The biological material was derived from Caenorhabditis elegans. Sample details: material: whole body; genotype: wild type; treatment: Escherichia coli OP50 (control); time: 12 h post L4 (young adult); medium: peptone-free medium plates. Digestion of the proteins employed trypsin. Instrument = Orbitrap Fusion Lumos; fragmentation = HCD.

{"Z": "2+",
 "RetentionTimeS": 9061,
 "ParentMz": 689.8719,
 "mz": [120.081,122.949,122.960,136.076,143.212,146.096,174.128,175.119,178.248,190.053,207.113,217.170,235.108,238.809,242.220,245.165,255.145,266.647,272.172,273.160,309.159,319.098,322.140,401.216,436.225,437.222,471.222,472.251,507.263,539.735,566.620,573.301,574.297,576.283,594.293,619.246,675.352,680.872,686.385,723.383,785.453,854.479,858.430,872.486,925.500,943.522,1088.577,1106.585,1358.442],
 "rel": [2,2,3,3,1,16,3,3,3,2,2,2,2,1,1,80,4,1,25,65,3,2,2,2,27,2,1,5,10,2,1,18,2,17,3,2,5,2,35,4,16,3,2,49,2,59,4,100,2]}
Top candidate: [+26.0157]-VFYASVLTAEPR [75%]
Peak assignments:
120.081	F immonium
136.076	Y immonium
175.119	y1
207.113	internal YA-CO
235.108	internal YA
245.165	a2
272.172	y2
273.160	b2
322.140	internal YAS
401.216	y3
436.225	b3
472.251	y4
507.263	b4
573.301	y5
576.283	b5-H2O
594.293	b5
675.352	b6-H2O
680.872	precursor-H2O++
686.385	y6
785.453	y7
854.479	y8-H2O
872.486	y8
943.522	y9
1088.577	y10-H2O
1106.585	y10